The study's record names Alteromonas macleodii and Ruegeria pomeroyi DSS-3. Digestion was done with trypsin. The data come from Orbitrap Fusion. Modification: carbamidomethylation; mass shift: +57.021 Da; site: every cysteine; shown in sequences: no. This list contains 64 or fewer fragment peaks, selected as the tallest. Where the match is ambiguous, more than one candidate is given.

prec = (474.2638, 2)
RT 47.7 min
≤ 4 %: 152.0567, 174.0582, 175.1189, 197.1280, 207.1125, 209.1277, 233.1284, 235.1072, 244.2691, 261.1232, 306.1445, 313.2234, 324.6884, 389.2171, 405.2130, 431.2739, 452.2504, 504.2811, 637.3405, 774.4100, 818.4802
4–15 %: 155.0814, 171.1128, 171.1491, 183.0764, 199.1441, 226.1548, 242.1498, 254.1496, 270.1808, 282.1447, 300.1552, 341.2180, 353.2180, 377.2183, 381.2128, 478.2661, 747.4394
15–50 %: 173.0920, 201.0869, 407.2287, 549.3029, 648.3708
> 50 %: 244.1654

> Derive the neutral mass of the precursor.
946.513 Da, where the mass equals 2 times (m/z − 1.00728).

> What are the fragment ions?
244.1654,y2+
407.2287,y3+
478.2661,y4+
549.3029,y5+
648.3708,y6+
324.6884,y6++
747.4394,y7+
818.4802,y8+
201.0869,b2+
300.1552,b3+
226.1548,y2-H2O+
389.2171,y3-H2O+
183.0764,b2-H2O+
282.1447,b3-H2O+
381.2128,b4-H2O+
452.2504,b5-H2O+
173.0920,a2+
171.1128,internal-AV
171.1491,internal-VV-CO
199.1441,internal-VV
207.1125,internal-AY-CO
233.1284,internal-YP-CO
235.1072,internal-AY
242.1498,internal-VAA
261.1232,internal-YP
270.1808,internal-AVV
306.1445,internal-AAY
341.2180,internal-AVVA
405.2130,internal-VAAY

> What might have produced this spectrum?
  EAVVAAYPK: 0.99